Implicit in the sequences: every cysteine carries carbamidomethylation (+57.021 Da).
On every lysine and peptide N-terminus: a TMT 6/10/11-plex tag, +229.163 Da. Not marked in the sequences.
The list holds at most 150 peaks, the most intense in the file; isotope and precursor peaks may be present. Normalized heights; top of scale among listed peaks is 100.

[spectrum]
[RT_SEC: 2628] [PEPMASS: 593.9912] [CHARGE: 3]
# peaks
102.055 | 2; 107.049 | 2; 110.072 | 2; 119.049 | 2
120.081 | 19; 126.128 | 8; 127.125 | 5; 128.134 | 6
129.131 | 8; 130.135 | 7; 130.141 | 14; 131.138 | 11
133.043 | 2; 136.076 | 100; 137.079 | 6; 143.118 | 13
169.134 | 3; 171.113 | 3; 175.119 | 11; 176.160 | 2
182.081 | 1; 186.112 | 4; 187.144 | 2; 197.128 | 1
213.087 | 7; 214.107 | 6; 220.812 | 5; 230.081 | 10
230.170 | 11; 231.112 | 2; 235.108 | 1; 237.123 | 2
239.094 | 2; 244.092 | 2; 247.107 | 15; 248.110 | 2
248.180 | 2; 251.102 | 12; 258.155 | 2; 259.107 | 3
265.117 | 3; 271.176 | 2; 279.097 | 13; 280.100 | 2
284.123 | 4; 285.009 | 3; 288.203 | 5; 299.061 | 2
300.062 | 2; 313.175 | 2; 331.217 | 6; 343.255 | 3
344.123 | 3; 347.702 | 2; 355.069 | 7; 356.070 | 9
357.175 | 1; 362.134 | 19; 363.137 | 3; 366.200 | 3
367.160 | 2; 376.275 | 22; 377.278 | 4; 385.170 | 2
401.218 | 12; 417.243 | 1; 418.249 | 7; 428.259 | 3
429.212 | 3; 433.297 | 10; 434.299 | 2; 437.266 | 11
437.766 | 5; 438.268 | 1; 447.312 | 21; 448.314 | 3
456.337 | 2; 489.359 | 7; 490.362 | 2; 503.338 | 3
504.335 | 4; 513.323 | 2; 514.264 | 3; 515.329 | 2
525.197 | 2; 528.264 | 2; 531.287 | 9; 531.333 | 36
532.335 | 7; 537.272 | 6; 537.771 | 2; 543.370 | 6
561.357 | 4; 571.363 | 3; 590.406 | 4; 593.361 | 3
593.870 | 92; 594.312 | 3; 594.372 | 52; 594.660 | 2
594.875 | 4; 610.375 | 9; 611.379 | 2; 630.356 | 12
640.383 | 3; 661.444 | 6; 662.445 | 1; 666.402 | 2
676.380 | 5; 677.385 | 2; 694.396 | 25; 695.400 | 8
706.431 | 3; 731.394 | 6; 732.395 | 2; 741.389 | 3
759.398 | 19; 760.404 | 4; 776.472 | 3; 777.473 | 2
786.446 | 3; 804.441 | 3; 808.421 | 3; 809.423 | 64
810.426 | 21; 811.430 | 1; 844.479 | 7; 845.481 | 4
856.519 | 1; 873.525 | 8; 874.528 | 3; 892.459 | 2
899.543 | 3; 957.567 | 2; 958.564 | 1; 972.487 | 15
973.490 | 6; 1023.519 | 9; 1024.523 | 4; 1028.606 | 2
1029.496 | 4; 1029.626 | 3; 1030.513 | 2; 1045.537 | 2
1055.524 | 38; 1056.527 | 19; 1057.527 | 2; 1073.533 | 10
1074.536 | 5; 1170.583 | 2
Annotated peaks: y(1) +K (376.28) | y(2) +A (447.31) | y(3) +Y (610.38) | b(1) +I (343.26) | b(2) +I (456.34) | b(3) +S (543.37) | b(4) +Y (706.43) | b(7) +SDD (1023.52) | b(8) +F (1170.58) | imm. F (120.08) | imm. Y (136.08) | intact tag (230.17) | tag reporter (126.13) | tag reporter (127.13) | tag reporter (128.13) | tag reporter (129.13) | tag reporter (130.14) | tag reporter (130.14) | tag reporter (131.14) | imm. Y isotope (137.08) | y(1) isotope (377.28) | y(2) isotope (448.31) | y(3) isotope (611.38) | b(7) isotope (1024.52)
Assignment: IISYSDDFYAK
Probability: 0.99
Other candidates: none
PTMs: only the fixed ones | Share of listed intensity explained: 25% | Bonds covered: 8 of 10 | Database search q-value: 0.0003 | Protein's organism: Oceanidesulfovibrio marinus | Precursor neutral mass: 1778.952 Da | Order not shown by the fragments: S5-D7

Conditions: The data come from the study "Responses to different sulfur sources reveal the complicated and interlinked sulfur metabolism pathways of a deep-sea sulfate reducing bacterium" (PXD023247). The sample was obtained from Oceanidesulfovibrio marinus. Experimental condition: run type: fraction series; strain: CS1; material: cells. Digestion was done with trypsin. Setup: Q Exactive Plus, HCD.